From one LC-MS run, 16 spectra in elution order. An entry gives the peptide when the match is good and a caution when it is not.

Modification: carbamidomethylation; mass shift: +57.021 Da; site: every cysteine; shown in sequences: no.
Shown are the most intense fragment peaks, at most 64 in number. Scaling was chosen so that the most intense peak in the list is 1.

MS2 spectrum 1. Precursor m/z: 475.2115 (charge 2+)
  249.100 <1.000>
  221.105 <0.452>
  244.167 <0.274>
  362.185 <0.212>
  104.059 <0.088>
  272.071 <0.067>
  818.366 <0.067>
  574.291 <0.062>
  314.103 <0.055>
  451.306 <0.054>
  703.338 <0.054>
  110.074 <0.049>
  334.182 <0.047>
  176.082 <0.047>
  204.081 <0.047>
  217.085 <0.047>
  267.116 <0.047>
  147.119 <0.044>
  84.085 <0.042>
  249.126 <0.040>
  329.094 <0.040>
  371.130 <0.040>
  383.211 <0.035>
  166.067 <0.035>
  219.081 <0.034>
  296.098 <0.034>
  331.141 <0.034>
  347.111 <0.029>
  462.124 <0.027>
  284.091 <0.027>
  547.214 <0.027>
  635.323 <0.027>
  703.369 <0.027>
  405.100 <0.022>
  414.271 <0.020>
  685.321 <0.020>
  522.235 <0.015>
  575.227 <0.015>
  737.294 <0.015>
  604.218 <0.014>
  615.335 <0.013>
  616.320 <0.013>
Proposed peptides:
- MDECGLPK (99%)
Precursor error: +4.2 ppm | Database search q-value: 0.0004 | Source protein: Bifunctional DNA-directed RNA polymerase subunit beta-beta' (rpoBC, O25806) | Species: Helicobacter pylori | Neutral mass: 948.408 Da | Residues whose order the peaks leave open: G5-L6, P7-K8
Fragment matches:
219.08 → a2
244.17 → y2
414.27 → y4
574.29 → y5
685.32 → y6-H2O
703.34 → y6
818.37 → y7

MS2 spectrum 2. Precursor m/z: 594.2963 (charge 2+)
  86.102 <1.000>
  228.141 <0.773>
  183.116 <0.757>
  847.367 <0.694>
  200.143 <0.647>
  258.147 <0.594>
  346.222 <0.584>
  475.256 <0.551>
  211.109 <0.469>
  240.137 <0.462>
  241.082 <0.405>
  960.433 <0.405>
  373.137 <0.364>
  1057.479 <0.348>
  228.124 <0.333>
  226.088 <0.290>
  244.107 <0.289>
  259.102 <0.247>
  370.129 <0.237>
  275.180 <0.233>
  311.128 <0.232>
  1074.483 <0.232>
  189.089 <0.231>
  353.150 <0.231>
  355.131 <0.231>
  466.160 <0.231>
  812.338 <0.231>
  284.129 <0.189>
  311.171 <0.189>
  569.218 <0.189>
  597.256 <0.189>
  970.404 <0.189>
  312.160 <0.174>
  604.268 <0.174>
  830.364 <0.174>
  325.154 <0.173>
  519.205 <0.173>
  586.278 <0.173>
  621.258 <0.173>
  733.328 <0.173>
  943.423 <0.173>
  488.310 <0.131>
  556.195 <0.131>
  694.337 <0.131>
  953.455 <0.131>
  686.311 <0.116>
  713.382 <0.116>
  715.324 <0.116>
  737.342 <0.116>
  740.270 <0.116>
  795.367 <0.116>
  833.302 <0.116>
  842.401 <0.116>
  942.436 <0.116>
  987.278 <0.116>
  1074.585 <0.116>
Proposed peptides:
- ININEEEAQK (90%)
Precursor error: -4.2 ppm | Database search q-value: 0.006 | Source protein: Aspartate--tRNA(Asp/Asn) ligase (aspS, Q9ZLL9) | Species: Helicobacter pylori | Neutral mass: 1186.578 Da | Residues whose order the peaks leave open: I1-I3, A8-K10
Fragment matches:
200.14 → a2
211.11 → b2-NH3
258.15 → y2-NH3
373.14 → internal-NEE
475.26 → y4
586.28 → y5-H2O
715.32 → y6-H2O
733.33 → y6
830.36 → y7-NH3
842.40 → b7
847.37 → y7
942.44 → y8-H2O
943.42 → y8-NH3
1057.48 → y9-NH3

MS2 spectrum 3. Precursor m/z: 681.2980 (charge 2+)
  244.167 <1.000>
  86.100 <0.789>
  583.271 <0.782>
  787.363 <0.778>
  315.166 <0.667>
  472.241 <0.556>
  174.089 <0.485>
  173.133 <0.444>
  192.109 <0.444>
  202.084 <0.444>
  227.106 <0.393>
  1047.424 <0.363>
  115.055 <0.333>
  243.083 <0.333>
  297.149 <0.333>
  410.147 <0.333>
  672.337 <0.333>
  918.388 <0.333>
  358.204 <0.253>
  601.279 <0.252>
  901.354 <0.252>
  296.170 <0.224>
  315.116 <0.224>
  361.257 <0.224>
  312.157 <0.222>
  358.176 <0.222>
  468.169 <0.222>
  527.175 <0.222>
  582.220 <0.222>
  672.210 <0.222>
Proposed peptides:
- NSLEMDAENNPK (99%)
Precursor error: -8.4 ppm | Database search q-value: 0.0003 | Source protein: Signal peptidase I (lepB, O25300) | Species: Helicobacter pylori | Neutral mass: 1360.581 Da | Residues whose order the peaks leave open: N1-S2, A7-N9, P11-K12
Fragment matches:
174.09 → a2
202.08 → b2
244.17 → y2
315.17 → b3
358.20 → y3
672.34 → y6
787.36 → y7
918.39 → y8
1047.42 → y9

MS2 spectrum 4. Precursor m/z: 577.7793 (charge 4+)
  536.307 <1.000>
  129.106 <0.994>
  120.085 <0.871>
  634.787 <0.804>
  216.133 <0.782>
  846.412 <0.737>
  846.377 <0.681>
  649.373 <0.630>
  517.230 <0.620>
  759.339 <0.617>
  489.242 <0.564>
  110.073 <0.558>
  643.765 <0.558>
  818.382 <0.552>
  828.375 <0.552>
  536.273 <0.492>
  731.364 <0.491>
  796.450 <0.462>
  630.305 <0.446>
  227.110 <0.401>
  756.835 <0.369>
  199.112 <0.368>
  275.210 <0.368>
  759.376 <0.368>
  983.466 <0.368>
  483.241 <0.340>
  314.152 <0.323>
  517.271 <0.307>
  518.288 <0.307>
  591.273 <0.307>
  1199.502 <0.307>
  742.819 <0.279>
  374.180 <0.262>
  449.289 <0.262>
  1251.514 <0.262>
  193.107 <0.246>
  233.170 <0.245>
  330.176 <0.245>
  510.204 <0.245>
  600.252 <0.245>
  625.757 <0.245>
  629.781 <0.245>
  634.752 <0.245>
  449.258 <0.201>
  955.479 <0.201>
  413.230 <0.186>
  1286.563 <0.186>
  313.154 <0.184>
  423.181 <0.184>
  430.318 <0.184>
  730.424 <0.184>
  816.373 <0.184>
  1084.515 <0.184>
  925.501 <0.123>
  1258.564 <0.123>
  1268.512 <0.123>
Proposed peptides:
- RSSGELESHTDSPEFISSSKK (99%)
Precursor error: -4.2 ppm | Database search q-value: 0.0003 | Neutral mass: 2307.088 Da | Residues whose order the peaks leave open: R1-E5, L6-E7, D11-S12, F15-I16
Fragment matches:
110.07 → immonium H
216.13 → y4-H2O++
227.11 → b2-NH3
275.21 → y2
314.15 → b3-NH3
489.24 → a5
517.23 → b5
518.29 → y5-H2O
536.31 → y5
591.27 → b11-H2O++
634.79 → b12-H2O++
756.84 → b14++
759.38 → b7
796.45 → y7
828.38 → b8-H2O
846.41 → b8
925.50 → y8
983.47 → b9
1084.52 → b10
1286.56 → b12

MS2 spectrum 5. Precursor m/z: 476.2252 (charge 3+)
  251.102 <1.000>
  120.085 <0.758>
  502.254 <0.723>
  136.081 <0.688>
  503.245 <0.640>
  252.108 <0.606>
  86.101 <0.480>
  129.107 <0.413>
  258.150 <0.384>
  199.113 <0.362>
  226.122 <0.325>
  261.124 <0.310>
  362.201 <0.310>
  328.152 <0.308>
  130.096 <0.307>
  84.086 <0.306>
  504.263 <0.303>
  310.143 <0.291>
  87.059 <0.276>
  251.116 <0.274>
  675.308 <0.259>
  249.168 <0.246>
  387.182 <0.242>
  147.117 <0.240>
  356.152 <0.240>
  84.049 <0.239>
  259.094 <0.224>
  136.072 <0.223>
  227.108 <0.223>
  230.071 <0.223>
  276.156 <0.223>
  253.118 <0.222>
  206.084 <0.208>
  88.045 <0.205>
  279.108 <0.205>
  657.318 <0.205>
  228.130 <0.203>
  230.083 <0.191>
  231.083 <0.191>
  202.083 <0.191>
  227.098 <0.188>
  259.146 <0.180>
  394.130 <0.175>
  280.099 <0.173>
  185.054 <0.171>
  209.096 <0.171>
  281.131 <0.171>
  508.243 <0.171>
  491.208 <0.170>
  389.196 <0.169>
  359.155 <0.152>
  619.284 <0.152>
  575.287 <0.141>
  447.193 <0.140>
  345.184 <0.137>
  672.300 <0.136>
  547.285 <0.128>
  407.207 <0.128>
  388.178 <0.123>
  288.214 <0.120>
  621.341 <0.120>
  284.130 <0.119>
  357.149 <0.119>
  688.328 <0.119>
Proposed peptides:
- YPETQFNNATNK (90%)
Precursor error: +0.9 ppm | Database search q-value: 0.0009 | Neutral mass: 1425.654 Da | Residues whose order the peaks leave open: Y1-P2, E3-T4, F6-N7, N8-A9, T10-K12
Fragment matches:
261.12 → b2
362.20 → y3
491.21 → b4
547.29 → y5
619.28 → b5

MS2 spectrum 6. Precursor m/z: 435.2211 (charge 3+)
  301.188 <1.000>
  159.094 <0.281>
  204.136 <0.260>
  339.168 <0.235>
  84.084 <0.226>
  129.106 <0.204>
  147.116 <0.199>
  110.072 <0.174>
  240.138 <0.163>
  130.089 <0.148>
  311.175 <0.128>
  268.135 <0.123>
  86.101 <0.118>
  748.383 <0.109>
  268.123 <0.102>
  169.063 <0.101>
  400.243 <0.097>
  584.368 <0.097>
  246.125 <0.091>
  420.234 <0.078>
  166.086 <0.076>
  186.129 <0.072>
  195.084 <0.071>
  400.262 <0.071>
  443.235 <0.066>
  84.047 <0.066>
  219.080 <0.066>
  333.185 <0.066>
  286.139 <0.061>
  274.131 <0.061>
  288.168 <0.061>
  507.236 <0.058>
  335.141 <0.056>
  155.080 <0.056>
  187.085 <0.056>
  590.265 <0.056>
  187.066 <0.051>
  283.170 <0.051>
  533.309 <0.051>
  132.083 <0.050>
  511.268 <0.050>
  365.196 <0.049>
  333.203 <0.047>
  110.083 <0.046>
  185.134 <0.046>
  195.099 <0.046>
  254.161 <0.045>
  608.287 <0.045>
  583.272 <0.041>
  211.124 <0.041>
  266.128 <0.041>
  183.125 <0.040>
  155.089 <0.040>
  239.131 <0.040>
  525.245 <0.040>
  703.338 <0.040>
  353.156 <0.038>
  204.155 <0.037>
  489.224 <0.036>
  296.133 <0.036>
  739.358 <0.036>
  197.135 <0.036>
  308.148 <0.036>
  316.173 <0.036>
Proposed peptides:
- VM(ox)ATHGGTISWK (60%)
Neutral mass: 1302.641 Da
Fragment matches:
110.07 → immonium H
159.09 → immonium W
443.24 → y8++
533.31 → y4

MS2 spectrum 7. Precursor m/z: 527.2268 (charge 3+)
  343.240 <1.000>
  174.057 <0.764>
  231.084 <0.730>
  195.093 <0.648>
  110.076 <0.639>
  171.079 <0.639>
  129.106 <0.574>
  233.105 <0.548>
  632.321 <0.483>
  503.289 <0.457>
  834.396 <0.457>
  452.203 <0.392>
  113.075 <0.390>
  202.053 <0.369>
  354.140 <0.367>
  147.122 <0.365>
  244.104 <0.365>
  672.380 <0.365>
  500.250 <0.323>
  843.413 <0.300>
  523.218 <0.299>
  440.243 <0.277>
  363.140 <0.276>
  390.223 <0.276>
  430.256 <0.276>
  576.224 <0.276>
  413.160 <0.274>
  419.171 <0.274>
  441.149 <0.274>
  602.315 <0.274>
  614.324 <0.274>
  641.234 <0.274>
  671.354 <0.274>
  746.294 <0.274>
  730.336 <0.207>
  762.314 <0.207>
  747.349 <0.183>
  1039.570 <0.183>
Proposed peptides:
- DMGHYAASDEINEK (90%)
Precursor error: -2.2 ppm | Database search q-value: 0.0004 | Neutral mass: 1578.659 Da | Residues whose order the peaks leave open: D1-H4, Y5-A7, I11-K14
Fragment matches:
413.16 → a4
441.15 → b4
503.29 → y4
614.32 → y5-H2O
632.32 → y5
730.34 → y6-NH3
746.29 → b7
747.35 → y6
834.40 → y7

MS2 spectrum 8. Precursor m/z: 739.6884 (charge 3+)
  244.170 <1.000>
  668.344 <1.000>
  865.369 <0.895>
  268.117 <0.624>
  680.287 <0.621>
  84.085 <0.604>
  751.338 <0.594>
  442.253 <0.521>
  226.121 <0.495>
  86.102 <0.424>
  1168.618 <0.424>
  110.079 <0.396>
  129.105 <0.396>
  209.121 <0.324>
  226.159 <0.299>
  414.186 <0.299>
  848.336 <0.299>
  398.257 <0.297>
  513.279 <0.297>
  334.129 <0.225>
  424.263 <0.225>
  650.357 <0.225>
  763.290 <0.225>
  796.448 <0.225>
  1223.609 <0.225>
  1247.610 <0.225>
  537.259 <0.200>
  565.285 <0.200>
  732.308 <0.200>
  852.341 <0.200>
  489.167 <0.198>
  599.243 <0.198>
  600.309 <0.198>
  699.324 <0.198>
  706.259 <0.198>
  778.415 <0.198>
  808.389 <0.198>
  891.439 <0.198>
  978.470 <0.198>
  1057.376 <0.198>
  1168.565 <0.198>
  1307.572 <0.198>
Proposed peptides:
- KSSFDDANLAEENKPEPTPK (90%)
Precursor error: -7.4 ppm | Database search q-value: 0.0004 | Source protein: Sialidase (F7218_04965, A0A7K1P0K0) | Species: Helicobacter pylori | Neutral mass: 2216.043 Da | Residues whose order the peaks leave open: K1-D6, K14-T18, P19-K20
Fragment matches:
244.17 → y2
424.26 → y4-H2O
650.36 → y6-H2O
668.34 → y12-NH3++
680.29 → b6
751.34 → b7
796.45 → y7
848.34 → b8-NH3
865.37 → b8
978.47 → b9
1168.57 → y10
1307.57 → b12

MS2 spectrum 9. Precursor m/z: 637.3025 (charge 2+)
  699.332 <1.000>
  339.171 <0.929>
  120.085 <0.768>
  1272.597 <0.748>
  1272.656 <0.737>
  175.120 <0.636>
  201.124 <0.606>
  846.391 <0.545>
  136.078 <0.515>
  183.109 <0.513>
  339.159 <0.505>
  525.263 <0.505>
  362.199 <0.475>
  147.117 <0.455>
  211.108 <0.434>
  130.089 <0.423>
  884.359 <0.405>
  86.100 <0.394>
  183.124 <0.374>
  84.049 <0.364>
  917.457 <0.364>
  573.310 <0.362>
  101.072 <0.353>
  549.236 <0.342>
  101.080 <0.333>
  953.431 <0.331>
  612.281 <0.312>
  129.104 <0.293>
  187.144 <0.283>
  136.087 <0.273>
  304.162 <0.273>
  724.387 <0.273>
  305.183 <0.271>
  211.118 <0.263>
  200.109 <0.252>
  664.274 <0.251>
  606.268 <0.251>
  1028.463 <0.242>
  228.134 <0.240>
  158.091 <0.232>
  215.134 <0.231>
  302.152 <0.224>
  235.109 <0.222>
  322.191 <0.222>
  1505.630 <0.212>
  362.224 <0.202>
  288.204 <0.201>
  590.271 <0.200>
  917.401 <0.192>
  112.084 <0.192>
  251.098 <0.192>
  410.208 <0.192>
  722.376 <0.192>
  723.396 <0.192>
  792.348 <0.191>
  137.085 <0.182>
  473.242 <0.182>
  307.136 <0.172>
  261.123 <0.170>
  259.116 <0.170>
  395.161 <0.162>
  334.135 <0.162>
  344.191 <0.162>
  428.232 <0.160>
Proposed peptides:
- EVQAFSSYGSAK (90%)
Precursor error: -6.4 ppm | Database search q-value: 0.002 | Source protein: Pyruvate ferredoxin oxidoreductase (porC, A0A0L0R1W8) | Species: Helicobacter pylori | Neutral mass: 1272.590 Da | Residues whose order the peaks leave open: E1-A4, S10-K12
Fragment matches:
136.08 → immonium Y
201.12 → a2
211.11 → b2-H2O
305.18 → y3
339.17 → b3-H2O
344.19 → y4-H2O
362.20 → y4
410.21 → b4-H2O
525.26 → y5
699.33 → y7
846.39 → y8
1028.46 → y10-NH3

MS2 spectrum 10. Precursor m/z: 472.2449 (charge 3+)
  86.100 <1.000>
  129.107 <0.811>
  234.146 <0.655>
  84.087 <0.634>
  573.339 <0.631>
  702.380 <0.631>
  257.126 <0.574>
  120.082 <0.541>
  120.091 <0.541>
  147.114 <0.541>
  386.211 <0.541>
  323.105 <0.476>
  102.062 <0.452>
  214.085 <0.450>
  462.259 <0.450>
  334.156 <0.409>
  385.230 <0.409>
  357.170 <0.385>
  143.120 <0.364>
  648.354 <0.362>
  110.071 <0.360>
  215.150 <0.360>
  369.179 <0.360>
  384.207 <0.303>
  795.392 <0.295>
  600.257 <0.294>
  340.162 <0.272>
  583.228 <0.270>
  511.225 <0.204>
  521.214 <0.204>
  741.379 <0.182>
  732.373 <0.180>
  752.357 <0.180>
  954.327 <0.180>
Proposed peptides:
- LENNELEAVQQK (90%)
Precursor error: +2.0 ppm | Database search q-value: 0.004 | Neutral mass: 1413.713 Da | Residues whose order the peaks leave open: L1-N3, N4-E5, A8-Q11
Fragment matches:
147.11 → y1
357.17 → b3
386.21 → y3-NH3
573.34 → y5
583.23 → b5-NH3
600.26 → b5
702.38 → y6

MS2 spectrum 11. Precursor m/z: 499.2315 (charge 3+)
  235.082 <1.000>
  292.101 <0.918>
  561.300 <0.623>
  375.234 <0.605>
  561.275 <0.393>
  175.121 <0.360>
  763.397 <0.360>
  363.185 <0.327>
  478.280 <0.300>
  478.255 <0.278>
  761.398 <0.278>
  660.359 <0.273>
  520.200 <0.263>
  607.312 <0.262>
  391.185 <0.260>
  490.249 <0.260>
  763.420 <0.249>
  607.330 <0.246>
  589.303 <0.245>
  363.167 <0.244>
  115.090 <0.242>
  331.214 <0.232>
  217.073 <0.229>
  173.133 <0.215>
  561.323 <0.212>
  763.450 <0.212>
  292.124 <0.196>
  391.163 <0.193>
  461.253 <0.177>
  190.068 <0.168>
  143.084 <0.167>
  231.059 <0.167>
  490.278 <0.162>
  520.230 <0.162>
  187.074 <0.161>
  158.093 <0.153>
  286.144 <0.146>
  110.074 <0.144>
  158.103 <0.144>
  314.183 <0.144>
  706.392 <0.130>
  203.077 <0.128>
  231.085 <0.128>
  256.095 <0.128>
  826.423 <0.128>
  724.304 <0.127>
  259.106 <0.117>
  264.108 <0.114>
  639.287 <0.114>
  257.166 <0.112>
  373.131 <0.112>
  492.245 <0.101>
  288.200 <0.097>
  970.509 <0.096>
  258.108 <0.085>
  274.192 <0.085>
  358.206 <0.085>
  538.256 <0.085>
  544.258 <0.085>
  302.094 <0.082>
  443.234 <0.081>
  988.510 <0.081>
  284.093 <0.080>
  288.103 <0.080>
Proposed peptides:
- AADDASGM(ox)TVADSLR (95%)
Precursor error: +7.1 ppm | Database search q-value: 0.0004 | Source protein: Flagellin A (flaA, P0A0S1) | Species: Helicobacter pylori | Neutral mass: 1494.673 Da | Residues whose order the peaks leave open: A1-D3, A5-T9, A11-D12
Fragment matches:
158.09 → y1-NH3
175.12 → y1
258.11 → b3
288.20 → y2
358.21 → y3-NH3
373.13 → b4
375.23 → y3
561.30 → y5
660.36 → y6

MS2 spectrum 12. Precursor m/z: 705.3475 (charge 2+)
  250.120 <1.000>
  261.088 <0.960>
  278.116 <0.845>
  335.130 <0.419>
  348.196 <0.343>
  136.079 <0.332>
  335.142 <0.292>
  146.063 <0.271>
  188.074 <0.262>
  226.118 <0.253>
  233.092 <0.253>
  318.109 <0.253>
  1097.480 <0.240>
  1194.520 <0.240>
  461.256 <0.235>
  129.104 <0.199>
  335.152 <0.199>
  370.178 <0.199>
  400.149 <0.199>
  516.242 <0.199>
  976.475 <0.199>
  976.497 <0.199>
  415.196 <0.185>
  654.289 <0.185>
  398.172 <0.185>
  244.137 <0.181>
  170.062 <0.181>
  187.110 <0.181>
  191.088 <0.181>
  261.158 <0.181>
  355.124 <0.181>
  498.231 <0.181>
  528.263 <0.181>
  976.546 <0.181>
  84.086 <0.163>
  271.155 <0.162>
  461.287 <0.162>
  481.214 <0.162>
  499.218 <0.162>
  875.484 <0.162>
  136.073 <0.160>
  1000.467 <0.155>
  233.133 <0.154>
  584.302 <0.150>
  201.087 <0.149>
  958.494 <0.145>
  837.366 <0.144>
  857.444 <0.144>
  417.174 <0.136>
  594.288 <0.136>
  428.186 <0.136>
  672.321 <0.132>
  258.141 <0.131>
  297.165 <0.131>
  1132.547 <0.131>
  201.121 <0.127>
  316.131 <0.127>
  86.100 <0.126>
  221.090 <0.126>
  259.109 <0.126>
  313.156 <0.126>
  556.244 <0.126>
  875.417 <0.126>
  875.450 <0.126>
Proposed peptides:
- NYGVTGSGNVLSNK (90%)
Precursor error: -10.1 ppm | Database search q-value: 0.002 | Neutral mass: 1408.680 Da | Residues whose order the peaks leave open: N1-Y2, G6-S12, N13-K14
Fragment matches:
136.07 → immonium Y
250.12 → a2
258.14 → internal-GVT
261.09 → b2-NH3
261.16 → y2
278.12 → b2
318.11 → b3-NH3
335.13 → b3
417.17 → b4-NH3
857.44 → y9-H2O
875.45 → y9
958.49 → y10-H2O
976.50 → y10
1132.55 → b12-NH3

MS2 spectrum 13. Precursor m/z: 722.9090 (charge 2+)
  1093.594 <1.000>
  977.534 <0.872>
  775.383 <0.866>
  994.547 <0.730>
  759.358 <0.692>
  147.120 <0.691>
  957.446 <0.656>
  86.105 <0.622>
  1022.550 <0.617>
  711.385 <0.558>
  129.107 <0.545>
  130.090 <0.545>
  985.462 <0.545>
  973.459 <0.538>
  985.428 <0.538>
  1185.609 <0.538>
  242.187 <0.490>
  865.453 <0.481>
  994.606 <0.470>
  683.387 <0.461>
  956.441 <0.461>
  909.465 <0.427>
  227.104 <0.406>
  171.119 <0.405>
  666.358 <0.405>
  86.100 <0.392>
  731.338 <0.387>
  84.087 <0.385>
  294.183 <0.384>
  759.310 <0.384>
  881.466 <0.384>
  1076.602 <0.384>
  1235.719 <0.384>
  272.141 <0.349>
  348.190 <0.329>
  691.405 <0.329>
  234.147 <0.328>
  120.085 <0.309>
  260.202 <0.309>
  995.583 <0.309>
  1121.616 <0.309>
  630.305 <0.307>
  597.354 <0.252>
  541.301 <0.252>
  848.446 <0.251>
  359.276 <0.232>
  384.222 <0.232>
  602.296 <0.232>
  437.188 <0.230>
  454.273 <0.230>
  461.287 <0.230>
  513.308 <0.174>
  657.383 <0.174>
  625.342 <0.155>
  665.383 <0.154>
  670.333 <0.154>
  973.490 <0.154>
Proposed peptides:
- RPLSSM(ox)SPTIVLK (90%)
Precursor error: -5.9 ppm | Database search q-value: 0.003 | Neutral mass: 1443.803 Da | Residues whose order the peaks leave open: R1-S4, M6-S7, P8-T9, I10-V11, L12-K13
Fragment matches:
454.27 → b4
513.31 → a5
541.30 → b5
670.33 → b6-H2O
775.38 → b7
909.47 → b9-CH4SO
956.44 → b9-NH3
973.49 → b9
1022.55 → b10-CH4SO
1121.62 → b11-CH4SO
1185.61 → b11

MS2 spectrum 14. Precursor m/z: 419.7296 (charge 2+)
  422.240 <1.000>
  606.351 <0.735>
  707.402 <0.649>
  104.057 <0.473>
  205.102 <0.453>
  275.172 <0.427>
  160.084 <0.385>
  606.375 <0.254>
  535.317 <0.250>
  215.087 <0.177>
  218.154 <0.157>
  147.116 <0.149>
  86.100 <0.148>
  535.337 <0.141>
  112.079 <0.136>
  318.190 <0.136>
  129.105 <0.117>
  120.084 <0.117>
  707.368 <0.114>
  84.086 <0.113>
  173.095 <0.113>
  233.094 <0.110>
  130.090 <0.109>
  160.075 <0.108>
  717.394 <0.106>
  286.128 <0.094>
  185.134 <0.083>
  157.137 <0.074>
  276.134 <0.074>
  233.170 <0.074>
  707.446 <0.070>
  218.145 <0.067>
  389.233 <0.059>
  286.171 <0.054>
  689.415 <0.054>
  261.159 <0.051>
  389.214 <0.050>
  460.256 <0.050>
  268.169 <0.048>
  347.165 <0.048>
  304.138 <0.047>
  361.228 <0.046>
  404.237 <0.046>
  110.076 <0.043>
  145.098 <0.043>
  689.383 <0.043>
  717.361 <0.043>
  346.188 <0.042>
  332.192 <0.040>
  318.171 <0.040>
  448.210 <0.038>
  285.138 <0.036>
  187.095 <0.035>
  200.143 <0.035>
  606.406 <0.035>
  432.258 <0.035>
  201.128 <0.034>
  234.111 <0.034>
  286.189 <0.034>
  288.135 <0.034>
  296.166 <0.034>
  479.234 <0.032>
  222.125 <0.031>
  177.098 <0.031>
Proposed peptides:
- MTAIFGAK (99%)
Precursor error: +3.3 ppm | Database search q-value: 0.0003 | Neutral mass: 837.445 Da | Residues whose order the peaks leave open: none
Fragment matches:
120.08 → immonium F
147.12 → y1
205.10 → a2
215.09 → b2-H2O
218.15 → y2
233.09 → b2
261.16 → internal-IF
268.17 → y5++
275.17 → y3
276.13 → a3
304.14 → b3
422.24 → y4
535.32 → y5
606.35 → y6
707.40 → y7

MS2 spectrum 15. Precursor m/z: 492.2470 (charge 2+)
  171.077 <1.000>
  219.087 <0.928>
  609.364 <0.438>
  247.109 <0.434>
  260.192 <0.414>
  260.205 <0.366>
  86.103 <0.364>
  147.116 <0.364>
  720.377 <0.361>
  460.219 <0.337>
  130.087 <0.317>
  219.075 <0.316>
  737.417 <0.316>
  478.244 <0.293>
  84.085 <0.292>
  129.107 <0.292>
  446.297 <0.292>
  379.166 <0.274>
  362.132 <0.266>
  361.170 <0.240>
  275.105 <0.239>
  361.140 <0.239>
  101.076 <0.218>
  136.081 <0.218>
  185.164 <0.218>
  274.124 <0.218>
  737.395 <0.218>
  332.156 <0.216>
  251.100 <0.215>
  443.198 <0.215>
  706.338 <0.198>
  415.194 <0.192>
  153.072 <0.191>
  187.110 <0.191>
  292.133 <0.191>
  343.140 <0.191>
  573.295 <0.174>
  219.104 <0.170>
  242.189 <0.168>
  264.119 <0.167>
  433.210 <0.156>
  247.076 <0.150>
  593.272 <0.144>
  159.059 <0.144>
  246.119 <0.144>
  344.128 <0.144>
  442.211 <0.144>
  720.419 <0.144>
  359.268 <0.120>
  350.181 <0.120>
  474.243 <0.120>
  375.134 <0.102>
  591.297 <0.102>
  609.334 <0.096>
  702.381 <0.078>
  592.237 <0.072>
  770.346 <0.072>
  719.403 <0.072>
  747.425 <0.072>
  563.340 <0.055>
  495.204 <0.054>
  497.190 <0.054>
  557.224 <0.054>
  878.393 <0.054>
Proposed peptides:
- DMQYSVLK (99%)
Precursor error: +0.1 ppm | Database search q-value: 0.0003 | Source protein: 2-dehydro-3-deoxyphosphooctonate aldolase (kdsA, P56060) | Species: Helicobacter pylori | Neutral mass: 982.479 Da | Residues whose order the peaks leave open: D1-M2, L7-K8
Fragment matches:
130.09 → y1-NH3
242.19 → y2-H2O
247.08 → b2
260.19 → y2
359.27 → y3
375.13 → b3
446.30 → y4
609.36 → y5
719.40 → y6-H2O
737.42 → y6

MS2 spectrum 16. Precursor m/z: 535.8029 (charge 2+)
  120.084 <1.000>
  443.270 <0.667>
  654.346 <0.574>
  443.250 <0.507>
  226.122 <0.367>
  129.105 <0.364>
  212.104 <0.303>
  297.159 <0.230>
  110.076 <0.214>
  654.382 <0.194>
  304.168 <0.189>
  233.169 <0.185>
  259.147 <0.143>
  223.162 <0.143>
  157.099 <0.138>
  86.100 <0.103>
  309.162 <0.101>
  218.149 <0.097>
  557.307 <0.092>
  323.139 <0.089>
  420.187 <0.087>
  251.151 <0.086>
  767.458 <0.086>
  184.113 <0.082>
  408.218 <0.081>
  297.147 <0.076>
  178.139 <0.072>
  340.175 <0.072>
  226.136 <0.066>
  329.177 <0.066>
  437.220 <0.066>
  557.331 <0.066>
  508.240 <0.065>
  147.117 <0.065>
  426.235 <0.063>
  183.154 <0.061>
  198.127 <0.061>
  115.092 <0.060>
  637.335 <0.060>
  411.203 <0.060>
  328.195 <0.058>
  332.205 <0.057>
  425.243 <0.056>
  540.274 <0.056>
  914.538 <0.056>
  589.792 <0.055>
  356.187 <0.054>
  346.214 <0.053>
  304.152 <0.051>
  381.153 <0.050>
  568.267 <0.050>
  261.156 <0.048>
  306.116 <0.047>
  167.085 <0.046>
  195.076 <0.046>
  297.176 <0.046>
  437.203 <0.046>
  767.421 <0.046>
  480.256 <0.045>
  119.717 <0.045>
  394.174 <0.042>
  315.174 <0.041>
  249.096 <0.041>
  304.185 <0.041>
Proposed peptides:
- GVFLPNPQAK (99%)
Precursor error: -0.7 ppm | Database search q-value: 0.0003 | Neutral mass: 1069.591 Da | Residues whose order the peaks leave open: G1-V2
Fragment matches:
86.10 → immonium L/I
120.08 → immonium F
129.11 → a2
147.12 → y1
157.10 → b2
218.15 → y2
297.16 → internal-PQA
304.17 → b3
329.18 → y3-NH3
346.21 → y3
411.20 → internal-NPQA
426.24 → y4-NH3
437.22 → internal-PNPQ
443.27 → y4
540.27 → y5-NH3
557.31 → y5
637.34 → y6-NH3
654.35 → y6
767.46 → y7

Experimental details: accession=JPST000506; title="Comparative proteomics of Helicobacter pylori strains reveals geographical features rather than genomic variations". Sample details: organism: Helicobacter pylori. Protease: trypsin.